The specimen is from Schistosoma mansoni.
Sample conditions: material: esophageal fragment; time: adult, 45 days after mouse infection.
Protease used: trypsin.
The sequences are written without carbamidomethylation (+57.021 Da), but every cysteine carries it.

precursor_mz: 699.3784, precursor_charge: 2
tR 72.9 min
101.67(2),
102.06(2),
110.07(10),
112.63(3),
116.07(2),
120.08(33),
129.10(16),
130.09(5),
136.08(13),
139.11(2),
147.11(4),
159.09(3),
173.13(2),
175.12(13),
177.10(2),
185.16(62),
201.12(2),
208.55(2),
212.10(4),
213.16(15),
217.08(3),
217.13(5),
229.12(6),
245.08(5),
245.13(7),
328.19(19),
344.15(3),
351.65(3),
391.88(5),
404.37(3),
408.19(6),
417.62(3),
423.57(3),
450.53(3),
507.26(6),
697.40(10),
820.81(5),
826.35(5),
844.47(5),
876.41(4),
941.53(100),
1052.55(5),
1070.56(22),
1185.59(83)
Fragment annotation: 175.12: y1, 697.40: y5, 844.47: y6, 941.53: y7, 1070.56: y8, 1185.59: y9, 213.16: b2, 328.19: b3, 1052.55: y8-H2O, 185.16: a2, 201.12: int(ID-CO), 217.08: int(DE-CO), 217.13: int(PF-CO), 229.12: int(ID), 245.08: int(DE), 245.13: int(PF), 408.19: int(PFY), 507.26: int(PFYV), 102.06: immonium E, 120.08: immonium F, 136.08: immonium Y
Proposed peptide: VIDEPFYVIFR (confident)
Formula: C69H100N14O17 | Calculated mass: 1396.7391 Da | Mass error: +2.3 ppm | Explained intensity: 82% | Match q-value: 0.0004 | Measured neutral mass: 1396.742 Da | Stretches of unproven order: V1-I2, Y7-F10